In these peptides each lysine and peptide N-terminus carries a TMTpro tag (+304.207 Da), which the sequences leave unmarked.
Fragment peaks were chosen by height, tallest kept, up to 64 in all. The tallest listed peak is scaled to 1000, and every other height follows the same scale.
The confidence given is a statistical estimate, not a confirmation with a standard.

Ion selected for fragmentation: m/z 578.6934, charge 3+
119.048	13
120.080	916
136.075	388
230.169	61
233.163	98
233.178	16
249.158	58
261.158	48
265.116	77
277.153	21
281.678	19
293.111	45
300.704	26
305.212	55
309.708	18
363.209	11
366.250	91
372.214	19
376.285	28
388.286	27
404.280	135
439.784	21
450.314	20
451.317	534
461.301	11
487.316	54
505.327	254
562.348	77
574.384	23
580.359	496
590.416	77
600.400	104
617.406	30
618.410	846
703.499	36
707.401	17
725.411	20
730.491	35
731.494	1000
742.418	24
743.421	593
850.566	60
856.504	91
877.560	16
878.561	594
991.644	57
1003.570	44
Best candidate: VTIIFIYEK
Confidence: 99%
Alternatives: none close
Modifications: only the fixed ones
Formula: C72[13C]14H138N12[15N]4O20
Calculated mass: 1733.0624 Da
Precursor error: -2.3 ppm
Share of listed intensity explained: 94%
Cleavages seen: 8 of 8
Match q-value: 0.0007
Source protein: Basigin (BSG, P35613)
Residues: 339-347
Organism: Homo sapiens
Observed mass: 1733.058 Da
Residues the ladder does not order: none
Fragment matches:
120.080: imm. F
136.075: imm. Y
233.163: internal-IF-CO
249.158: internal-IY-CO
261.158: internal-IF
265.116: internal-YE-CO
277.153: internal-IY
281.678: y2-H2O++
293.111: internal-YE
305.212: tag ion
363.209: y3-H2O++
372.214: y3++
376.285: a1+
404.280: b1+
451.317: y1+
487.316: b2-H2O+
505.327: b2+
562.348: y2-H2O+
580.359: y2+
590.416: a3+
600.400: b3-H2O+
618.410: b3+
703.499: a4+
725.411: y3-H2O+
731.494: b4+
743.421: y3+
850.566: a5+
856.504: y4+
878.561: b5+
991.644: b6+
1003.570: y5+

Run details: Organism: Homo sapiens. Proteins were cut into peptides with trypsin. Spectra from Orbitrap Exploris 480, fragmentation method HCD.